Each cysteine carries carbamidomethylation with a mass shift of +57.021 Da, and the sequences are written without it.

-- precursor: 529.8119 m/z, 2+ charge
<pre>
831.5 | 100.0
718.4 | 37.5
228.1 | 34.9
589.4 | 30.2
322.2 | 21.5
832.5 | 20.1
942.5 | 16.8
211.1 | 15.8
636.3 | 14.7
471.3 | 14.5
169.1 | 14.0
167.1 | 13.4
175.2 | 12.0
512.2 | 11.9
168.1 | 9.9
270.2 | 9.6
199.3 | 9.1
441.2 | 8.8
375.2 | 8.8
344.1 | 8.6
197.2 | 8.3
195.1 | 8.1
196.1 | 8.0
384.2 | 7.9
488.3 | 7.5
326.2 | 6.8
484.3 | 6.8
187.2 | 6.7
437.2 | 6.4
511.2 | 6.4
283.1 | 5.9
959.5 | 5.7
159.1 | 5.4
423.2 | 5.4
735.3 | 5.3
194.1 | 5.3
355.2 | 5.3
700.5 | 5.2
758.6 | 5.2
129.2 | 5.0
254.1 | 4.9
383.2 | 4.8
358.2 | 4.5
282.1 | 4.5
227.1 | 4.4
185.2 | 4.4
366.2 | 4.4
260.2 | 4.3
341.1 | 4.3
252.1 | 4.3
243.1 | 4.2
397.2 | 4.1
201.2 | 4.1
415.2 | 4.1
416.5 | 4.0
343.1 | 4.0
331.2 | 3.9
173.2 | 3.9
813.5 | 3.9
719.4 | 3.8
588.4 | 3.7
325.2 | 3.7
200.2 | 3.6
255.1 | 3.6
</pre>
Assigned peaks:
- y1+ +R, 175.2
- y3+ +SI, 375.2
- y4+ +L, 488.3
- y5+ +T, 589.4
- y6+ +E, 718.4
- y7+ +L, 831.5
- y8+ +Q, 959.5
- b2+ +VQ, 228.1
- b3+ +L, 341.1
- y2-H2O+, 270.2
- y3-NH3+, 358.2
- y6-H2O+, 700.5
- y7-H2O+, 813.5
- y8-NH3+, 942.5
- b2-NH3+, 211.1
- y4-NH3+ or y8-H2O++, 471.3
- y6+ isotope, 719.4
- y7+ isotope, 832.5
Suggested sequence: VQLETLSIR (0.99)
Modified residues: none
Theoretical neutral mass: 1057.6132 Da
Intensity explained: 53%
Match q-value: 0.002
Protein: Small nuclear ribonucleoprotein Sm D1 (SNRPD1, P62314)
Location: 53-61
Neutral mass: 1057.609 Da

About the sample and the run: Sampled organism(s): Homo sapiens. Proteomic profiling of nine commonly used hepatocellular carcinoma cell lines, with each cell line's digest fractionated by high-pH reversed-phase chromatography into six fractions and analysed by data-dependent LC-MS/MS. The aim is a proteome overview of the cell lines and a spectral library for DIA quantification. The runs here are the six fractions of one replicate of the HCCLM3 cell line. The sample: run type: fraction series; strain: HCCLM3; material: cultured cells; health: hepatocellular carcinoma; medium: DMEM with 10% fetal bovine serum; extract: whole-cell lysate tryptic peptides, high-pH reversed-phase fractionated; fraction: 5. Proteolysis: trypsin. Fragment spectra were generated by HCD and measured on Q Exactive HF. Fragment tolerance: 0.5 m/z.